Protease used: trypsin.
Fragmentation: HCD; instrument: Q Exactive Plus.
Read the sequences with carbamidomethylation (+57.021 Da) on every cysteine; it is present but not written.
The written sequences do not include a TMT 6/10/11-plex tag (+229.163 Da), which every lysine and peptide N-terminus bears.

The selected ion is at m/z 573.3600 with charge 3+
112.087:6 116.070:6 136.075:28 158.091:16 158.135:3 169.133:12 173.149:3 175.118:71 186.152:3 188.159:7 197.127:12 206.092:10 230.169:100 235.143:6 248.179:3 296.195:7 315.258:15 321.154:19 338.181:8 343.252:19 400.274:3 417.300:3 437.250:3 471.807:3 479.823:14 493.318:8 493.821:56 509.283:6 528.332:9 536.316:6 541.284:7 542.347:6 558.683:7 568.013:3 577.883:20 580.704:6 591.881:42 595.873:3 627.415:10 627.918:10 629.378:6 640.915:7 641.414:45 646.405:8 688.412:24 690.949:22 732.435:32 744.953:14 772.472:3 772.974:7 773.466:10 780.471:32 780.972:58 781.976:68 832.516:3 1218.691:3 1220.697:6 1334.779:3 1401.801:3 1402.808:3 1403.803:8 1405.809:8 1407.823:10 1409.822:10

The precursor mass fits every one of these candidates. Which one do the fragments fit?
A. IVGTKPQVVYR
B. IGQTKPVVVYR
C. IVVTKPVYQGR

B, namely IGQTKPVVVYR.

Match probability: 0.99
Annotation:
- imm R-NH3, 112.087
- imm Y, 136.075
- y1-NH3, 158.091
- int(PV-CO), 169.133
- y1, 175.118
- int(PV), 197.127
- whole tag, 230.169
- int(PVV), 296.195
- a1, 315.258
- y2-NH3, 321.154
- y2, 338.181
- b1, 343.252
- b2, 400.274
- y3, 437.250
- b5^2+, 493.821
- b3, 528.332
- y4, 536.316
- b6^2+, 542.347
- b7^2+, 591.881
- y8^2+, 595.873
- b4, 629.378
- b8^2+, 641.414
- y10^2+, 688.412
- b9^2+, 690.949
- y6, 732.435
- b10^2+, 772.472